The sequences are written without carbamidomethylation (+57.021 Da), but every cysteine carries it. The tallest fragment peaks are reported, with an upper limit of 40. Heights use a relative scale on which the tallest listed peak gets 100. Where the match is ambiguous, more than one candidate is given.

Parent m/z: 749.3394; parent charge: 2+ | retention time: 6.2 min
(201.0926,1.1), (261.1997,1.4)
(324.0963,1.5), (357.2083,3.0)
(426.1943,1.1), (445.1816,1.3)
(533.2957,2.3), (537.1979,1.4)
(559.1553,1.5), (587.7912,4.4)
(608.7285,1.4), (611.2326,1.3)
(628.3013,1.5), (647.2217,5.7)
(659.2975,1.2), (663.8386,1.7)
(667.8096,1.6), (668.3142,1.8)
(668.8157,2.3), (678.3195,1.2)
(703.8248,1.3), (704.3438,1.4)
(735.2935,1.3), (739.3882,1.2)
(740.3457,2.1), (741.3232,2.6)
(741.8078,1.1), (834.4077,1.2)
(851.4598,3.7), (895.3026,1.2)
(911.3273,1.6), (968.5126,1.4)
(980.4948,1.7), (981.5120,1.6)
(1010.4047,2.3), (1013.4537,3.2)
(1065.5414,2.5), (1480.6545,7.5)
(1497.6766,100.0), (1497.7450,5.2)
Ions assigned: 1497.68 [p], 647.22 [b5], 587.79 [y10++], 851.46 [y7], 357.21 [y3-NH3], 668.82 [y11++ 2nd isotope], 1010.40 [b8], 740.35 [p-H2O++], 668.31 [y11++ isotope], 980.49 [y8], 667.81 [y11++], 911.33 [b7], 324.10 [b2], 611.23 [b10-NH3++], 659.30 [y11-NH3++]
First choice: YCGHEYTVNNLK, very high, 99%
PTMs: only the fixed ones | Elemental formula: C65H96N18O21S | Monoisotopic mass: 1496.6718 Da | Share of listed intensity explained: 73% | Measured neutral mass: 1496.664 Da | Specificity: one end was not made by the enzyme | Order not shown by the fragments: G3-H4, Y6-T7, N9-K12

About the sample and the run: The sample material stems from Mus musculus. Sample conditions: method: nanoLC-MS/MS, timsTOF Pro. The digesting enzyme was trypsin.